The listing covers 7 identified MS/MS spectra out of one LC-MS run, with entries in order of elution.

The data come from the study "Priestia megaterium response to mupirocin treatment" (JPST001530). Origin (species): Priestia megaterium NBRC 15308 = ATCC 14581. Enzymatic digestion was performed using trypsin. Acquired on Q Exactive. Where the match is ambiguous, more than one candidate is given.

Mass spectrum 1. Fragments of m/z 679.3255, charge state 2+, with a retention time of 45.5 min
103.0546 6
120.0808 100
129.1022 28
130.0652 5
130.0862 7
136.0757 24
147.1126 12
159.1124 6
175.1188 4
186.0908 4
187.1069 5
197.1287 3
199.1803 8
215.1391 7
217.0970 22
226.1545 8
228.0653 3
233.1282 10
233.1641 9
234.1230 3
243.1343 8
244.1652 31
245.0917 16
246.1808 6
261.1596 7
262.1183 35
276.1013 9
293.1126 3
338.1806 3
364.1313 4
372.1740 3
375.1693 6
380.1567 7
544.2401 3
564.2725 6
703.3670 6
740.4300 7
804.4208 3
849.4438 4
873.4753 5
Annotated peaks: y1 = 147.1126, y2 = 244.1652, y7 = 804.4208, b2 = 262.1183, y1-H2O = 129.1022, y1-NH3 = 130.0862, y2-H2O = 226.1545, y7-CH4SO = 740.4300, b2-NH3 = 245.0917, a2 = 234.1230, int SV-CO = 159.1124, int SV = 187.1069, int VP = 197.1287, int M(+15.99)Q = 276.1013, int YE = 293.1126, int VM(+15.99)Q = 375.1693, imm F = 120.0808, imm Y = 136.0757
Proposed peptides:
1. FNYESVM(+15.99)QVPK, 0.90

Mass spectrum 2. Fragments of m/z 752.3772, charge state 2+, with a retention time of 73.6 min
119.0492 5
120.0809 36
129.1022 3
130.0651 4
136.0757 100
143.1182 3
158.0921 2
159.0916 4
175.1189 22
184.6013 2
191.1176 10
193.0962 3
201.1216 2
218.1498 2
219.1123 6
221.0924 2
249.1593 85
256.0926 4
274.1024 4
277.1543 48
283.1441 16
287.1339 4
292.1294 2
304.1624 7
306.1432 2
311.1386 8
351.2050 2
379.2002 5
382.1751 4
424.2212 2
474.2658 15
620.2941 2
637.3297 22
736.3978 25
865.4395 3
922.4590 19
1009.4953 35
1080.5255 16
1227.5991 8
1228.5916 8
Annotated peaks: y1 = 175.1189, y2 = 304.1624, y4 = 474.2658, y5 = 637.3297, y6 = 736.3978, y7 = 865.4395, y8 = 922.4590, y9 = 1009.4953, y10 = 1080.5255, y11 = 1227.5991, b2 = 277.1543, b3 = 424.2212, y1-NH3 = 158.0921, y2-NH3 = 287.1339, a2 = 249.1593, int FA-CO = 191.1176, int YG-CO = 193.0962, int FA = 219.1123, int YG = 221.0924, int SGE-H2O = 256.0926, int SGE = 274.1024, int YF-CO = 283.1441, int FAS = 306.1432, int YF = 311.1386, int YFA = 382.1751, imm F = 120.0809, imm Y = 136.0757
Proposed peptides:
1. IYFASGEVYGIER, 0.99

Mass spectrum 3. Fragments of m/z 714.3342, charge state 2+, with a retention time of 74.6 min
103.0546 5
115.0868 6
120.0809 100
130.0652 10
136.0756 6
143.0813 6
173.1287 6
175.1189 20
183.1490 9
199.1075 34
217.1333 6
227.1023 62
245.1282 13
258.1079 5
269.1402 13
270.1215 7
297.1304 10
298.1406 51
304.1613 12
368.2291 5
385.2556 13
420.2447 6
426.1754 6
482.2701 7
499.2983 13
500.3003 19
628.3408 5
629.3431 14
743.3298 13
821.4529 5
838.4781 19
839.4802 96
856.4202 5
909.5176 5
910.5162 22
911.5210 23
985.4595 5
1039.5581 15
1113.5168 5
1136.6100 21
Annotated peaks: y1 = 175.1189, y2 = 304.1613, y5 = 743.3298, y6 = 856.4202, y7 = 985.4595, y8 = 1113.5168, b2-H2O = 297.1304, b3-NH3 = 426.1754, imm F = 120.0809, imm Y = 136.0756
Proposed peptides:
1. QWQEIFYEER, 0.99
Probably mixed in: AAFPEAPIENPLR [z=2] - b2 = 143.0813, y3 = 385.2556, y4 = 499.2983, y5 = 628.3408, y7 = 838.4781, y8 = 909.5176

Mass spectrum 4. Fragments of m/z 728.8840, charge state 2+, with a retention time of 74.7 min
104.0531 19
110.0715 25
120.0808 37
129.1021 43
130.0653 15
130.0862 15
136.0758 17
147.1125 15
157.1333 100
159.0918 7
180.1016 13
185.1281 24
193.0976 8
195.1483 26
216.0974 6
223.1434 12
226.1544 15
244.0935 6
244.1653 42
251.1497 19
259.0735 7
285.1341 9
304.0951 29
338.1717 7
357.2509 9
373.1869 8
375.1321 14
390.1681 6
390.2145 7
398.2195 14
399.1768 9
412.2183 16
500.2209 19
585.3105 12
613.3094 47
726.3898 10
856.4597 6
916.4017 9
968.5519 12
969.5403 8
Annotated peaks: y1 = 147.1125, y2 = 244.1653, y3 = 357.2509, y7 = 856.4597, y8 = 969.5403, b2 = 185.1281, y1-H2O = 129.1021, y1-NH3 = 130.0862, y2-H2O = 226.1544, a2 = 157.1333, int TN = 216.0974, int HL = 251.1497, int FH = 285.1341, int DGM = 304.0951, int FHL = 398.2195, int NFH = 399.1768, int TNFH = 500.2209, imm M = 104.0531, imm H = 110.0715, imm F = 120.0808
Proposed peptides:
1. AIDGMITNFHLPK, 0.99

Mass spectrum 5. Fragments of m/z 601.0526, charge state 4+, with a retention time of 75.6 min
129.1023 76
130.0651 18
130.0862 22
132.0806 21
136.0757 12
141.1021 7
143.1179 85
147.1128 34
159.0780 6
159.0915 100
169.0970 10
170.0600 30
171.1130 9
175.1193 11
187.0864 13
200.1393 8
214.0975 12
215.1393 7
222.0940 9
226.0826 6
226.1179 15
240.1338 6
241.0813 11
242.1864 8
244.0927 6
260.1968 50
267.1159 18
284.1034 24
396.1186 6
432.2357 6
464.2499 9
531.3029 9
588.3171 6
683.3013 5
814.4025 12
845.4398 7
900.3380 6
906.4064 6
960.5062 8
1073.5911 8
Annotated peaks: y1 = 147.1128, y2 = 260.1968, y8 = 960.5062, y9 = 1073.5911, b2 = 171.1130, y1-H2O = 129.1023, y1-NH3 = 130.0862, y2-H2O = 242.1864, a2 = 143.1179, int AK = 200.1393, int NE-H2O = 226.0826, int NE = 244.0927, imm W = 159.0915
Proposed peptides:
1. GIWNEEEENKVIEQAKEDIK, 0.90

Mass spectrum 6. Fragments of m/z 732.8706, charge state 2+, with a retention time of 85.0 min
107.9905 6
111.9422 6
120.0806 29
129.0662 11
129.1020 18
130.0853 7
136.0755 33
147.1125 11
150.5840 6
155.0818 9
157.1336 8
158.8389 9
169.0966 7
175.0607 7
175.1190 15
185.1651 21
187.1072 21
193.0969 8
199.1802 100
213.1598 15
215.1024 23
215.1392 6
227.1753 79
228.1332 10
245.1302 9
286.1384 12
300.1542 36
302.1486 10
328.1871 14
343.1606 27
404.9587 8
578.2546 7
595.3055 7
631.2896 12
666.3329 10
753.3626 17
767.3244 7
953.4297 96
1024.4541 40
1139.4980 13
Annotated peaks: y1 = 175.1190, y6 = 666.3329, y7 = 753.3626, y9 = 953.4297, y10 = 1024.4541, y11 = 1139.4980, b2 = 227.1753, a2 = 199.1802, int AP = 169.0966, int LV-CO = 185.1651, int VD-CO = 187.1072, int LV = 213.1598, int VD = 215.1024, int VDA = 286.1384, int LVD = 328.1871, imm F = 120.0806
Proposed peptides:
1. ILVDAPCSGFGVMR, 0.99

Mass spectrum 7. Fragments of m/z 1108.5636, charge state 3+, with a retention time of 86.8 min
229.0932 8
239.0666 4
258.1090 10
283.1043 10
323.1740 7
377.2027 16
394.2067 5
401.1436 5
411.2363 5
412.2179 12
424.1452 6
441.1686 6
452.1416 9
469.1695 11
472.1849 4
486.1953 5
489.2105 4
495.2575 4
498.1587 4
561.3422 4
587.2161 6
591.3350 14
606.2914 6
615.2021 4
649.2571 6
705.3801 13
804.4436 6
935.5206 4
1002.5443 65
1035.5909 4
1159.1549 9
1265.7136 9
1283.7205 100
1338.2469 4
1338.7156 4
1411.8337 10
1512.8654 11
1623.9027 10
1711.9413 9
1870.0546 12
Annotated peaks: y3 = 377.2027, y5 = 591.3350, y6 = 705.3801, y7 = 804.4436, y9 = 1002.5443, y12 = 1283.7205, y13 = 1411.8337, y14 = 1512.8654, y16 = 1711.9413, y18 = 1870.0546, y18++ = 935.5206, y20++ = 1035.5909, b3 = 258.1090, b5 = 486.1953, b6 = 649.2571, y12-H2O = 1265.7136, y15-NH3 = 1623.9027, b5-NH3 = 469.1695, int NN = 229.0932, int PTVN = 412.2179
Proposed peptides:
1. DAANNYSSNAFVTVSAAQTKPALPTVNTLTEK, 0.90